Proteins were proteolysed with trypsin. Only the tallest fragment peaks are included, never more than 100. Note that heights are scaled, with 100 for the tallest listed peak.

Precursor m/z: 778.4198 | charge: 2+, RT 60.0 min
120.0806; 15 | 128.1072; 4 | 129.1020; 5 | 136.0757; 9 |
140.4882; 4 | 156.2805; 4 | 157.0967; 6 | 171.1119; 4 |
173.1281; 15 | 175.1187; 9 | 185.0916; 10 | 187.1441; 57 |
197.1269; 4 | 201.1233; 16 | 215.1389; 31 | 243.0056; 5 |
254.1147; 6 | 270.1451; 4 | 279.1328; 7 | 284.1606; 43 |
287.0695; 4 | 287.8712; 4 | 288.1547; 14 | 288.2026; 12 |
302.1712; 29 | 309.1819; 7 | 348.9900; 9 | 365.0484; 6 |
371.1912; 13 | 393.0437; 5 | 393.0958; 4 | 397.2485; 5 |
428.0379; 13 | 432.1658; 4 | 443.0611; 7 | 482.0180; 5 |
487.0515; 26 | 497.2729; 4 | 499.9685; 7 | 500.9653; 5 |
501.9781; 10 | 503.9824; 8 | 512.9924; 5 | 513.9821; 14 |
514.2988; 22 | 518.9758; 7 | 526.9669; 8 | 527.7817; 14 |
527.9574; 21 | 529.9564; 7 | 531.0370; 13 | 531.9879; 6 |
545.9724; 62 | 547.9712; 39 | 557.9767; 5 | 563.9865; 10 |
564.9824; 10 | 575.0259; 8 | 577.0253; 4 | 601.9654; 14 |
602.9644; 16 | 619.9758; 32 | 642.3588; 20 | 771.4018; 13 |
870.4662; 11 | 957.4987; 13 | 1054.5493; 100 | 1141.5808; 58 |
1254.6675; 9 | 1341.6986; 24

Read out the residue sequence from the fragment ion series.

The precursor's neutral mass is 1554.825 Da, given m/z 778.4198 and charge 2+.

With water plus a proton (19.018) as the starting point, the y ladder from the C-terminus reads:
y1 175.1187: +156.1009 = R
y2 288.2026: +113.0839 = L/I
y4 514.2988: +226.0962 = a gap, perhaps E + P
y5 642.3588: +128.0600 = Q
y6 771.4018: +129.0430 = E
y7 870.4662: +99.0644 = V
y8 957.4987: +87.0325 = S
y9 1054.5493: +97.0506 = P
y10 1141.5808: +87.0315 = S
y11 1254.6675: +113.0867 = L/I
y12 1341.6986: +87.0311 = S
Subtracting the last y ion from MH+: 214.13 = a gap, perhaps L/I + T

b-ion series, N-terminus onward, starting at 1.007 (a proton):
b2 215.1389: +214.1316 = a gap, perhaps L/I + T
b3 302.1712: +87.0323 = S

Reading, N- to C-terminus: [gap 214.1316]SLSPSVEQ[gap 226.0962]LR (unresolved stretches are given as masses). L = Leu or Ile.

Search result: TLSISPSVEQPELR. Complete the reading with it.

Gap 214.1316 -> TL (214.132)
Gap 226.0962 -> PE (226.095)
Calculated mass 1554.825 Da; observed 1554.825 Da.

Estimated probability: 0.99
Labelled peaks: 1054.5493 y9 | 1141.5808 y10 | 187.1441 a2 | 284.1606 b3-H2O | 215.1389 b2 | 302.1712 b3 | 1341.6986 y12 | 514.2988 y4 | 642.3588 y5 | 201.1233 internal LS | 173.1281 internal LS-CO | 288.1547 internal SIS | 527.7817 y9 2+ | 371.1912 internal SPSV | 957.4987 y8 | 771.4018 y6 | 288.2026 y2 | 870.4662 y7 | 185.0916 internal SP | 175.1187 y1 | 1254.6675 y11 | 157.0967 internal SP-CO | 397.2485 b4-H2O | 497.2729 y4-NH3 | 197.1269 b2-H2O | 270.1451 internal SIS-H2O